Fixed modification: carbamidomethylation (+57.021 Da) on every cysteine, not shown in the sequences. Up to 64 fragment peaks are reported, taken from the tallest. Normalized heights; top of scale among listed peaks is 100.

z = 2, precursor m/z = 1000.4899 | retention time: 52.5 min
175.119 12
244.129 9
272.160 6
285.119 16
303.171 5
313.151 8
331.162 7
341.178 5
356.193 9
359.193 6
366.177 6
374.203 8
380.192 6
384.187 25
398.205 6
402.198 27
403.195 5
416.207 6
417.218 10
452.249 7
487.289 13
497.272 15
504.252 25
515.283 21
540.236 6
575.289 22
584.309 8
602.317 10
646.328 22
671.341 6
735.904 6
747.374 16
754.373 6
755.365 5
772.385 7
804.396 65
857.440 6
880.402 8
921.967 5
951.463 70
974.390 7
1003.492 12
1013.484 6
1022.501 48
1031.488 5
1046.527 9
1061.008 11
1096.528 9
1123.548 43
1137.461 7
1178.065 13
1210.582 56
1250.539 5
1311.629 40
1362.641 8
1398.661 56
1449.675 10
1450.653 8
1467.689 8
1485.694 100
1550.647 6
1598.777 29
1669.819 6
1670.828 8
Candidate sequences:
#1 SGVSALSSTSTAFGTAASNQR: confident, 99%
Mods: none; Formula: C81H134N26O33; Theoretical neutral mass: 1998.9607 Da; Order not fixed by the main ion series: S1-V3, N19-Q20
Ion assignments: 175.119 = y1, 417.218 = y3, 504.252 = y4, 575.289 = y5, 646.328 = y6, 747.374 = y7, 804.396 = y8, 951.463 = y9, 1022.501 = y10, 1123.548 = y11, 1210.582 = y12, 1311.629 = y13, 1398.661 = y14, 1485.694 = y15, 1598.777 = y16, 1669.819 = y17, 244.129 = b3, 331.162 = b4, 402.198 = b5, 515.283 = b6, 602.317 = b7, 1467.689 = y15-H2O, 313.151 = b4-H2O, 384.187 = b5-H2O, 497.272 = b6-H2O, 584.309 = b7-H2O, 671.341 = b8-H2O, 772.385 = b9-H2O, 374.203 = a5, 487.289 = a6, 272.160 = internal-SAL, 359.193 = internal-SALS, 1670.828 = y17 isotope

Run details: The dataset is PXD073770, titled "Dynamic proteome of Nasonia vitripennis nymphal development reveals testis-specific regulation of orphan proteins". Source species: Nasonia vitripennis. For digestion, trypsin was used. Instrument for these spectra: Q Exactive HF.